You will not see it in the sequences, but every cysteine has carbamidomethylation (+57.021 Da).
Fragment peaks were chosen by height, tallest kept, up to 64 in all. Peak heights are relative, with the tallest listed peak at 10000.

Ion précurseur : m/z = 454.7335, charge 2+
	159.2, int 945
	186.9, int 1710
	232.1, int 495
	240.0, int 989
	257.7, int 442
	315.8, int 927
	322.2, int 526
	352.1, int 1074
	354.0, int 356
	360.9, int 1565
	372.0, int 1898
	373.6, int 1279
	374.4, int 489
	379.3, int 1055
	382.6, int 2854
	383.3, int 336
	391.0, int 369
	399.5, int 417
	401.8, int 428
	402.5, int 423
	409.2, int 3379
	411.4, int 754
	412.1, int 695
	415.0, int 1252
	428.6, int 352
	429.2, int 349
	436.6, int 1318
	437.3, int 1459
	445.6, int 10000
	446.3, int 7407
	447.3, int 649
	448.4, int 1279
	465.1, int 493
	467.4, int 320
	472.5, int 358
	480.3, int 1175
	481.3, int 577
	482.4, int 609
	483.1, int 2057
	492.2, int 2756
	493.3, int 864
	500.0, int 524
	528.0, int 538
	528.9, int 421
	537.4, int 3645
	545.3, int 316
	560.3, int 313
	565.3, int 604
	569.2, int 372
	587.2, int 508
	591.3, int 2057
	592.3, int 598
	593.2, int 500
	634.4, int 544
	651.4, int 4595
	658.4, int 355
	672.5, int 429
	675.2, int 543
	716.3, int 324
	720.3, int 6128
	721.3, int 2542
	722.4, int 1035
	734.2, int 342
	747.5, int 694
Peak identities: 322.2 y2 | 382.6 y7²⁺ | 409.2 y3 | 412.1 b5-NH3 | 429.2 b5 | 445.6 p-H2O²⁺ | 480.3 y4 | 537.4 y5 | 569.2 b7-H2O | 651.4 y6 | 716.3 b8-H2O | 747.5 y7-NH3
Proposed peptide: GSLNGASFR - almost certain
Modified residues: none; Formula: C38H61N13O13; Calculated mass: 907.4512 Da; Error: +1.4 ppm; Cleavages seen: 6 of 8; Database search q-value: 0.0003; Protein: Glyceraldehyde-3-phosphate dehydrogenase (Amuc_1417, B2UKW7); Protein's organism: Akkermansia muciniphila; Observed mass: 907.452 Da

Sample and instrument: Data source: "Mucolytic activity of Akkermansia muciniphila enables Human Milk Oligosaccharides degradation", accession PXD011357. The sample was sourced from Akkermansia muciniphila ATCC BAA-835. Recorded for this sample: strain: Muc T (ATCC BAA-835); material: cells; genotype: wild type; medium: basal medium with 0.5% purified mucin; time: 15 h. The sample was digested using trypsin. Instrument: LTQ Orbitrap (fragmentation by CID). Low-resolution MS/MS; allow 0.5 m/z on fragment masses.